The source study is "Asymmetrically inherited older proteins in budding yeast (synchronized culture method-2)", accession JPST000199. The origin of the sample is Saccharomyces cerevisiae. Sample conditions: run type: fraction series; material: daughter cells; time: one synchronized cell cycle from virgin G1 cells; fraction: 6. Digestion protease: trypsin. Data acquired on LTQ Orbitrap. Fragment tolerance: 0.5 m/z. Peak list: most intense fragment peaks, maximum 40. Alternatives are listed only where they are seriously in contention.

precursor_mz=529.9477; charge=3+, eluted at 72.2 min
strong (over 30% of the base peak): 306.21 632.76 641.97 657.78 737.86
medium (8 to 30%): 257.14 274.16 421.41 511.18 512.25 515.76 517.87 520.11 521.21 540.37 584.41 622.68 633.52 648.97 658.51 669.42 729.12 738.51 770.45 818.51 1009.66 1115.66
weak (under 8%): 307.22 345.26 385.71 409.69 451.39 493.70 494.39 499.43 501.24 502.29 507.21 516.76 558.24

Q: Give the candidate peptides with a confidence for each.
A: IC[+57.0215]AK[+6.0201]PLETELDMR[+6.0201] - high

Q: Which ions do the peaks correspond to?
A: y(4) 540.37, y(5) +E 669.42, y(6) +T 770.45, y(6)^2 385.71, y(10)^2 622.68, y(11)^2 +A 657.78, y(12)^2 +C[+57.0215] 737.86, b(2) +IC[+57.0215] 274.16, b(7) 818.51, y(11)-H2O^2 648.97, y(12)-H2O^2 729.12, b(2)-NH3 257.14, b(9)-H2O^2 515.76

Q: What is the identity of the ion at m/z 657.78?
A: The peak at m/z 657.78 is y(11)^2: the last 11 residues (AKPLETELDMR), charge 2+.